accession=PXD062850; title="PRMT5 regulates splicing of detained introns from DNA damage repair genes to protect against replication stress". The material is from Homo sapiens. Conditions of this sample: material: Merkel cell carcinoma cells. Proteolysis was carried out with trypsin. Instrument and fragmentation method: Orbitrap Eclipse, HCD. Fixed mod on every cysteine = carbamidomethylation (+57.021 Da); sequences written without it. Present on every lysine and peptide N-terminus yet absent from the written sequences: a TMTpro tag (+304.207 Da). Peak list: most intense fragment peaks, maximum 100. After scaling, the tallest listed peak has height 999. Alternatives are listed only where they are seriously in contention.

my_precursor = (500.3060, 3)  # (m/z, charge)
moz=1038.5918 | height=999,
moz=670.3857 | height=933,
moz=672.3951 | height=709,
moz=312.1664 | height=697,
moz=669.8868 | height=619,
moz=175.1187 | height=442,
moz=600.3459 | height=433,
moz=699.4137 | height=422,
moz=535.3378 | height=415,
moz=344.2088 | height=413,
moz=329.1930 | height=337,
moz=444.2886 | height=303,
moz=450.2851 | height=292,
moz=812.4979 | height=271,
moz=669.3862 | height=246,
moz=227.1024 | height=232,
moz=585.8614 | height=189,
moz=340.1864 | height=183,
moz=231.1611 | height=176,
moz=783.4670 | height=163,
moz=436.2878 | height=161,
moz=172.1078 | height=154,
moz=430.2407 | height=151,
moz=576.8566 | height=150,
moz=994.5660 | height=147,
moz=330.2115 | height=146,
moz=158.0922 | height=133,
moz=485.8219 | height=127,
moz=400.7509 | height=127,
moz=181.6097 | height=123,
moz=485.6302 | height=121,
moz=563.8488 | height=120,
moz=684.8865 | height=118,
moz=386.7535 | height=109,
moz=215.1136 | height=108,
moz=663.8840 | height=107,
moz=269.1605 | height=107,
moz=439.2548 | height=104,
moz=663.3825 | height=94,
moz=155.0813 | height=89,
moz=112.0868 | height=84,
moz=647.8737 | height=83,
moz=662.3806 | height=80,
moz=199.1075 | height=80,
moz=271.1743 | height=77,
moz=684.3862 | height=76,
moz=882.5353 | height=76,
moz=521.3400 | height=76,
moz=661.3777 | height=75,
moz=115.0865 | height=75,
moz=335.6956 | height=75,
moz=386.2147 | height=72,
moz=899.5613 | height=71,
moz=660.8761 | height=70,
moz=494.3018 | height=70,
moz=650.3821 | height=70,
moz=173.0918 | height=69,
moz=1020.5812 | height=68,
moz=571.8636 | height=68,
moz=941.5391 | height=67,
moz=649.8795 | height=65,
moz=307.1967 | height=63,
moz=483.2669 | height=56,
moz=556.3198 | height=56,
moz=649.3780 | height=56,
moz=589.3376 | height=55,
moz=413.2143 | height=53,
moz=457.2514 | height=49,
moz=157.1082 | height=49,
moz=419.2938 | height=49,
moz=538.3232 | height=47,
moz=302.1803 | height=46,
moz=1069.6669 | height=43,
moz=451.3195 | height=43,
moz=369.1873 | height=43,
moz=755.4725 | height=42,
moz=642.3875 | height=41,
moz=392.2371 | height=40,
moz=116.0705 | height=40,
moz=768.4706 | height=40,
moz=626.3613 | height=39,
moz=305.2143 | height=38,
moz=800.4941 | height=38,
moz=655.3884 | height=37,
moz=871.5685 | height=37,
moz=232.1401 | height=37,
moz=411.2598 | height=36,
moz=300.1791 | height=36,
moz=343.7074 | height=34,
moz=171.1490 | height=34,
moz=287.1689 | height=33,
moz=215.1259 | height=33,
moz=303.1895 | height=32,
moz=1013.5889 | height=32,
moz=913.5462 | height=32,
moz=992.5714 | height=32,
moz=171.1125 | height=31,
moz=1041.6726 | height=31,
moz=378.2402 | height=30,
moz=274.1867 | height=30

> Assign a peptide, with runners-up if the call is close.
RPEIVVATPGR (prob. 99%)

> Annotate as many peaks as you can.
112.0868 = Imm-R-NH3 | 155.0813 = internal PG | 157.1082 = y1-H2O | 158.0922 = y1-NH3 | 171.1125 = internal VA | 173.0918 = internal AT | 175.1187 = y1 | 199.1075 = internal TP | 215.1136 = y2-NH3 | 227.1024 = internal PE | 231.1611 = b1++ | 232.1401 = y2 | 271.1743 = b2-NH3++ | 305.2143 = intact tag | 312.1664 = y3-NH3 | 329.1930 = y3 | 335.6956 = b3-NH3++ | 340.1864 = internal PEI | 344.2088 = b3++ | 392.2371 = b4-NH3++ | 400.7509 = b4++ | 413.2143 = y4-NH3 | 430.2407 = y4 | 439.2548 = internal PEIV | 450.2851 = b5++ | 483.2669 = y5-H2O | 494.3018 = precursor-H2O+++ | 535.3378 = b7++ | 538.3232 = internal PEIVV | 576.8566 = b8-H2O++ | 585.8614 = b8++ | 600.3459 = y6 | 670.3857 = b3-NH3 | 699.4137 = y7 | 783.4670 = b4-NH3 | 800.4941 = b4 | 812.4979 = y8 | 871.5685 = a5 | 882.5353 = b5-NH3 | 899.5613 = b5 | 941.5391 = y9 | 1020.5812 = y10-H2O | 1038.5918 = y10 | 1041.6726 = a7 | 1069.6669 = b7

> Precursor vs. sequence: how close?
Using the theoretical m/z of 500.3057, one obtains an error of +0.6 ppm.

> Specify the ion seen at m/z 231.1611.
You are looking at b1++ at m/z 231.1611, which corresponds to the first residue (R), charge 2+.